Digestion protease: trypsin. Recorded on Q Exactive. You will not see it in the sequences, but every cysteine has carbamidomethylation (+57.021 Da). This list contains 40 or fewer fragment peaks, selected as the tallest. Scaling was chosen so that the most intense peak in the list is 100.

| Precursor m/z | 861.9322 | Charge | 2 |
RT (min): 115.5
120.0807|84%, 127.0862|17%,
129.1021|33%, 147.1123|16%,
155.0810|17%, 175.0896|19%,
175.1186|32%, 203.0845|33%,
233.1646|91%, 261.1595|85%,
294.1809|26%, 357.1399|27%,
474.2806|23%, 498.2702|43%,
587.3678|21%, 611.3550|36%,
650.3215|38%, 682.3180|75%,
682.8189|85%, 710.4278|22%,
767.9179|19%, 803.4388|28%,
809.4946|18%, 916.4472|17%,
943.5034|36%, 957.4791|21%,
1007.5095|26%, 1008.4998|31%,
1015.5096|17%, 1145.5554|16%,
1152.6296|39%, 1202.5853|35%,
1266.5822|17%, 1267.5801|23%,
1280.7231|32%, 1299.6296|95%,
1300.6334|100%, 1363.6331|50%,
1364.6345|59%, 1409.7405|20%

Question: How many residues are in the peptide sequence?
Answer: Peptide length = 15 residues.

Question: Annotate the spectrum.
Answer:
175.1186 y1
474.2806 y3
587.3678 y4
803.4388 y6
1007.5095 y8
1266.5822 y11
1363.6331 y12
682.3180 y12(2+)
261.1595 b2
943.5034 y8-64
1145.5554 y10-64
1202.5853 y11-64
1299.6296 y12-64
650.3215 y12-64(2+)
233.1646 a2
357.1399 PGSD internal
120.0807 imm. F
682.8189 y12(2+) 13C
1267.5801 y11 13C
1300.6334 y12-64 13C
1364.6345 y12 13C

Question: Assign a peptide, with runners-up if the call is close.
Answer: LFVPGSDGM[Oxidation]SEIWLR
Assignment confidence: 99%

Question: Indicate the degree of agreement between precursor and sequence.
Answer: The theoretical m/z is 861.9296, which gives an error of +3.0 ppm.

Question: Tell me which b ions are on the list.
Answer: b2.

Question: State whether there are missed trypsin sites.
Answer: It has none.

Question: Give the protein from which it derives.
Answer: FERMT2 (MEDL_4522, A0A8S3PYD6), residues 463 to 477.